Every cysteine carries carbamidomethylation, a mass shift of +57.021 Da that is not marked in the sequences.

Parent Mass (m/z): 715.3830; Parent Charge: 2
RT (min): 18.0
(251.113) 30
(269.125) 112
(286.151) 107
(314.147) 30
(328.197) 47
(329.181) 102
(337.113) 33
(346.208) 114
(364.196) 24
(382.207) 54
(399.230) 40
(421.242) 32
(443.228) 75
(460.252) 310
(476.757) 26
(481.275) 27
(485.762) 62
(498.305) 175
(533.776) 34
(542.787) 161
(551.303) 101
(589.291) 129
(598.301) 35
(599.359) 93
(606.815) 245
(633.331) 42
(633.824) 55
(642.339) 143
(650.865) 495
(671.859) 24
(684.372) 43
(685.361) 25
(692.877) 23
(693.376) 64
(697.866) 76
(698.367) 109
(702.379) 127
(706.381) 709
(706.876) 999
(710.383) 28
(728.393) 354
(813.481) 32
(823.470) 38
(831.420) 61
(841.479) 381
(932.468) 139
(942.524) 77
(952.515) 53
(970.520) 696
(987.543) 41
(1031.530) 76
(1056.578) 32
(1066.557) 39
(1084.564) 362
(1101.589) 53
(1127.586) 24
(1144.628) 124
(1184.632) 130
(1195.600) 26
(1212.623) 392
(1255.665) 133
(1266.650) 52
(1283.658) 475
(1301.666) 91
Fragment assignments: 346.208: y(3); 460.252: y(4); 589.291: y(5); 702.379: y(6); 831.420: y(7); 932.468: y(8); 1031.530: y(9); 1144.628: y(10); 650.865: y(11)^2; 286.151: b(2); 498.305: b(4); 728.393: b(6); 841.479: b(7); 421.242: b(7)^2; 970.520: b(8); 485.762: b(8)^2; 1084.564: b(9); 542.787: b(9)^2; 1212.623: b(10); 606.815: b(10)^2; 1283.658: b(11); 642.339: b(11)^2; 328.197: y(3)-H2O; 329.181: y(3)-NH3; 443.228: y(4)-NH3; 684.372: y(6)-H2O; 1127.586: y(10)-NH3; 269.125: b(2)-NH3; 382.207: b(3)-NH3; 481.275: b(4)-NH3; 710.383: b(6)-H2O; 823.470: b(7)-H2O; 952.515: b(8)-H2O; 476.757: b(8)-H2O^2; 1066.557: b(9)-H2O; 533.776: b(9)-H2O^2; 1195.600: b(10)-NH3; 598.301: b(10)-NH3^2; 633.331: b(11)-H2O^2; 633.824: b(11)-NH3^2; 813.481: a(7); 942.524: a(8); 1184.632: a(10); 1255.665: a(11); 706.381: prec-H2O^2; 706.876: prec-NH3^2; 314.147: int NQA
ID: ERLVTELENQAK
Chance of being right: 0.99
Mods: none; Theoretical neutral mass: 1428.7573 Da; Error: -4.1 ppm; Explained intensity: 90%; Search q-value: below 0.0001; From protein: Uncharacterized protein (MXAN_2454, Q1D9J9); Neutral mass: 1428.751 Da

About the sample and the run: The sample originates from Myxococcus xanthus DK 1622. Sample conditions: strain: DK1622 background; material: cells. The protein sample was treated with trypsin for digestion. Fragmentation by HCD; spectra measured on Orbitrap Exploris 480.